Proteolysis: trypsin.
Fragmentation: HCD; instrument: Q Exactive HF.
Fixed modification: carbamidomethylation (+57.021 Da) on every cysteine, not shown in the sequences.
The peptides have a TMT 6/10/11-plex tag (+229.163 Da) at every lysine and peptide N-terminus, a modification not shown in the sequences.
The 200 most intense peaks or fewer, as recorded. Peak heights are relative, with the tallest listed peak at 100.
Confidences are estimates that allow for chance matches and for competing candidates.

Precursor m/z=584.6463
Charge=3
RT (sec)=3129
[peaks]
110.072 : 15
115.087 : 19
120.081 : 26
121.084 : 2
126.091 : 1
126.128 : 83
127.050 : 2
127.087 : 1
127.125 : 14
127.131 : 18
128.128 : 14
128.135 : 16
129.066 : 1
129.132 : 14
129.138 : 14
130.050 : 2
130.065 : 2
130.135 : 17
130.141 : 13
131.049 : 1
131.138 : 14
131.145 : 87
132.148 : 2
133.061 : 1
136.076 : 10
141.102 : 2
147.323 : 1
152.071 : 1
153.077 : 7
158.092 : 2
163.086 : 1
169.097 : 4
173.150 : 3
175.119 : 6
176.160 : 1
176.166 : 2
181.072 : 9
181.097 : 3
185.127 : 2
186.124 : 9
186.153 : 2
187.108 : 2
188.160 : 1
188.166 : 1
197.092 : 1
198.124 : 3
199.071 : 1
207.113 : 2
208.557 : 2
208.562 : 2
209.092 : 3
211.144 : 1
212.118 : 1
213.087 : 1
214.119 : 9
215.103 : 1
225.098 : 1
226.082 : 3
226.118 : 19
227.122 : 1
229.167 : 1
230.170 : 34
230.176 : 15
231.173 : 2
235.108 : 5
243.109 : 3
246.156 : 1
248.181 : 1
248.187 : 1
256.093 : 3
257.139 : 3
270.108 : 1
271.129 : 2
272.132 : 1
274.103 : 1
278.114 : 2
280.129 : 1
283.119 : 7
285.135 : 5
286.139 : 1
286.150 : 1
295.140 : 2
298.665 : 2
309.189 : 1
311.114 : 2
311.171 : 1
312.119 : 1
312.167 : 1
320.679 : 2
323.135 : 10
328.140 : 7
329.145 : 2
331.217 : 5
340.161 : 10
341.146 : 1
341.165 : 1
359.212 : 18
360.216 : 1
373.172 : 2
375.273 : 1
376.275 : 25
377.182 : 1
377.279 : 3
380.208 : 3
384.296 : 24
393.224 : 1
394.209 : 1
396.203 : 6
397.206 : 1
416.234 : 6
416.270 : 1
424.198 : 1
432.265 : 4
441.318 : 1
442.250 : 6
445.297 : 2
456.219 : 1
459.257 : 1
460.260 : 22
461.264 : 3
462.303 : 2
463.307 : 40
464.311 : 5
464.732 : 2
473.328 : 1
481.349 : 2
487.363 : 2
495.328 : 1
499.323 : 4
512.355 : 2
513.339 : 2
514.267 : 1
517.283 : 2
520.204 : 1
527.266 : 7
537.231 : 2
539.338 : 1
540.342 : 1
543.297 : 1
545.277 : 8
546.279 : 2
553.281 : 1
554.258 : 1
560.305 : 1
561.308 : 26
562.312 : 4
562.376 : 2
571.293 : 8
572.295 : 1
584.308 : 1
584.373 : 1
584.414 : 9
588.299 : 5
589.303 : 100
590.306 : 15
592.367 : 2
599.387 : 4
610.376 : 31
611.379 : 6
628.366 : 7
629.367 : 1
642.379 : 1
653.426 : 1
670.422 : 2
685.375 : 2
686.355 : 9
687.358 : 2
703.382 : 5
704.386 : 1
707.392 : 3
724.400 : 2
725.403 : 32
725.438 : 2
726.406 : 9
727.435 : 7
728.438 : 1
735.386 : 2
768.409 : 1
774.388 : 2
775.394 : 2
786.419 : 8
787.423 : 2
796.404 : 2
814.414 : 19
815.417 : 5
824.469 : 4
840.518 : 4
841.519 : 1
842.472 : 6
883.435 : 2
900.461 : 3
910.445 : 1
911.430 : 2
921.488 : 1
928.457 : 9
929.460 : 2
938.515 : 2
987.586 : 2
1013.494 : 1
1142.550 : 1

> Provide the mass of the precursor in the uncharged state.
Neutral mass = 3 × (m/z − 1.00728) = 1750.917 Da.

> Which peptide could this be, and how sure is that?
ETEPQNVDFSK
Assignment confidence: 99%
Competing matches: none

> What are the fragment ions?
imm F = 120.081; imm F M+1 = 121.084; reporter ion = 126.128; reporter ion = 127.125; reporter ion = 127.131; reporter ion = 128.128; reporter ion = 128.135; reporter ion = 129.132; reporter ion = 129.138; reporter ion = 130.135; reporter ion = 130.141; reporter ion = 131.138; reporter ion = 131.145; reporter ion M+1 = 132.148; internal NV-CO = 186.124; internal VD-CO = 187.108; internal PQ-CO = 198.124; internal FS-CO = 207.113; internal NV = 214.119; internal VD = 215.103; internal PQ = 226.118; internal PQ M+1 = 227.122; intact tag = 230.170; intact tag M+1 = 231.173; internal FS = 235.108; internal QN = 243.109; internal NVD = 329.145; a1 = 331.217; internal PQN = 340.161; internal PQN M+1 = 341.165; b1 = 359.212; b1 M+1 = 360.216; y1 = 376.275; y1 M+1 = 377.279; a2 = 432.265; b2-H2O = 442.250; y2-H2O = 445.297; b2 = 460.260; b2 M+1 = 461.264; y2 = 463.307; y2 M+1 = 464.311; internal PQNVD = 554.258; a3 = 561.308; a3 M+1 = 562.312; b3-H2O = 571.293; b3-H2O M+1 = 572.295; b3 = 589.303; b3 M+1 = 590.306; y3-H2O = 592.367; y3 = 610.376; y3 M+1 = 611.379; b4 = 686.355; b4 M+1 = 687.358; y4-H2O = 707.392; y4 = 725.403; y4 M+1 = 726.406; a5 = 786.419; a5 M+1 = 787.423; b5-H2O = 796.404; b5 = 814.414; b5 M+1 = 815.417; y5 = 824.469; a6 = 900.461; b6-H2O = 910.445; b6-NH3 = 911.430; y6-NH3 = 921.488; b6 = 928.457; b6 M+1 = 929.460; y6 = 938.515; b8 = 1142.550